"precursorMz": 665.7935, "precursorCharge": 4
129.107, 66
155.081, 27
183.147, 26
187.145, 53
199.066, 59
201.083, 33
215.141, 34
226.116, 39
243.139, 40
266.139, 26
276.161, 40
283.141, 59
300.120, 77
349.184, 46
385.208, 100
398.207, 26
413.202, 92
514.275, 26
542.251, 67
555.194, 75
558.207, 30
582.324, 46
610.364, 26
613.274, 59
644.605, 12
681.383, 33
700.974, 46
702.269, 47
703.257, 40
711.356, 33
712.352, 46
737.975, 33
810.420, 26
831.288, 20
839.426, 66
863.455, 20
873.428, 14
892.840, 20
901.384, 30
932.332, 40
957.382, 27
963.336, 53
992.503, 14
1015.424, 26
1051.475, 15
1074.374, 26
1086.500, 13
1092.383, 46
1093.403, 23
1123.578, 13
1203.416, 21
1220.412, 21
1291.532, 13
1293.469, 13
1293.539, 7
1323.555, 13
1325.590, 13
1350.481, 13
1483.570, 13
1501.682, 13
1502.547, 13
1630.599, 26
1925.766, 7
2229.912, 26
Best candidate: ESTLEAVGDKPLAEQC[Carbamidomethyl]TFC[Glutathione]EK [low]
Neutral mass: 2659.145 Da
Marked peaks:
129.107, 66 = unassigned
155.081, 27 = unassigned
183.147, 26 = unassigned
187.145, 53 = unassigned
199.066, 59 = b(2)-H2O
201.083, 33 = unassigned
215.141, 34 = unassigned
226.116, 39 = unassigned
243.139, 40 = unassigned
266.139, 26 = unassigned
276.161, 40 = y(2)
283.141, 59 = unassigned
300.120, 77 = b(3)-H2O
349.184, 46 = unassigned
385.208, 100 = unassigned
398.207, 26 = unassigned
413.202, 92 = b(4)-H2O
514.275, 26 = unassigned
542.251, 67 = b(5)-H2O
555.194, 75 = unassigned
558.207, 30 = unassigned
582.324, 46 = unassigned
610.364, 26 = unassigned
613.274, 59 = b(6)-H2O
644.605, 12 = unassigned
681.383, 33 = unassigned
700.974, 46 = y(16)+++
702.269, 47 = unassigned
703.257, 40 = unassigned
711.356, 33 = unassigned
712.352, 46 = b(7)-H2O
737.975, 33 = unassigned
810.420, 26 = unassigned
831.288, 20 = y(4)
839.426, 66 = unassigned
863.455, 20 = unassigned
873.428, 14 = unassigned
892.840, 20 = unassigned
901.384, 30 = unassigned
932.332, 40 = y(5)
957.382, 27 = y(14)-NH3++
963.336, 53 = unassigned
992.503, 14 = unassigned
1015.424, 26 = y(15)++
1051.475, 15 = unassigned
1074.374, 26 = y(6)-H2O
1086.500, 13 = unassigned
1092.383, 46 = y(6)
1093.403, 23 = unassigned
1123.578, 13 = unassigned
1203.416, 21 = y(7)-NH3
1220.412, 21 = y(7)
1291.532, 13 = unassigned
1293.469, 13 = unassigned
1293.539, 7 = unassigned
1323.555, 13 = unassigned
1325.590, 13 = unassigned
1350.481, 13 = unassigned
1483.570, 13 = unassigned
1501.682, 13 = unassigned
1502.547, 13 = unassigned
1630.599, 26 = unassigned
1925.766, 7 = unassigned
2229.912, 26 = y(17)

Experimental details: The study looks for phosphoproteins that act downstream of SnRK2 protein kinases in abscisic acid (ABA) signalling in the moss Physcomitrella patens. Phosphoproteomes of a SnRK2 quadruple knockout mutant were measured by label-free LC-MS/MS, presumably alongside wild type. Sample conditions: organism: Physcomitrella patens. Proteins were subjected to digestion with trypsin. Acquisition was done on TripleTOF 5600.